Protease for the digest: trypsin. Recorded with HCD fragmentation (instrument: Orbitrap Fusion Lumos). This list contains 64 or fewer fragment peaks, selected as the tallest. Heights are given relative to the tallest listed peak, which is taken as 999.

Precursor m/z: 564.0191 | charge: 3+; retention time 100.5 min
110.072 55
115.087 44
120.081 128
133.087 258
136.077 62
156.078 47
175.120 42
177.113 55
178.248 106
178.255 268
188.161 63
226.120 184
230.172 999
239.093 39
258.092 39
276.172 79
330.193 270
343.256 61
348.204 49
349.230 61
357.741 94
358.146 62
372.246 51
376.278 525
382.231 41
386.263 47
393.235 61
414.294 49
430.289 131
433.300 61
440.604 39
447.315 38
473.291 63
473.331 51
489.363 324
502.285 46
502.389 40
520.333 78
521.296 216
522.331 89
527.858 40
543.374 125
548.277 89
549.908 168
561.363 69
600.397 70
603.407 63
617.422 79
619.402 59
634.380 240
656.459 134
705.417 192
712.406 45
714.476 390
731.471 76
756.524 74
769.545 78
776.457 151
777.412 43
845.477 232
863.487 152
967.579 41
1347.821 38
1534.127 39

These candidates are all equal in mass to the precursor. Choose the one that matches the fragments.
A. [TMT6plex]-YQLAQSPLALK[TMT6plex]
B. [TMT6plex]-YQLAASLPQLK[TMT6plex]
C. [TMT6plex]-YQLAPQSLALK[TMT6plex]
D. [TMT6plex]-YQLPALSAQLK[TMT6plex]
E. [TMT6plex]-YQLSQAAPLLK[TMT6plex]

[TMT6plex]-YQLAASLPQLK[TMT6plex], candidate B.

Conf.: confident, 99%
Assigned peaks: imm Y at 136.077, intact tag at 230.172, y4-NH3²⁺ at 349.230, y4²⁺ at 357.741, y1 at 376.278, b1 at 393.235, y2 at 489.363, b2 at 521.296, y3-NH3 at 600.397, y3 at 617.422, b3 at 634.380, b4 at 705.417, y4 at 714.476, b5 at 776.457, b6-H2O at 845.477, b6 at 863.487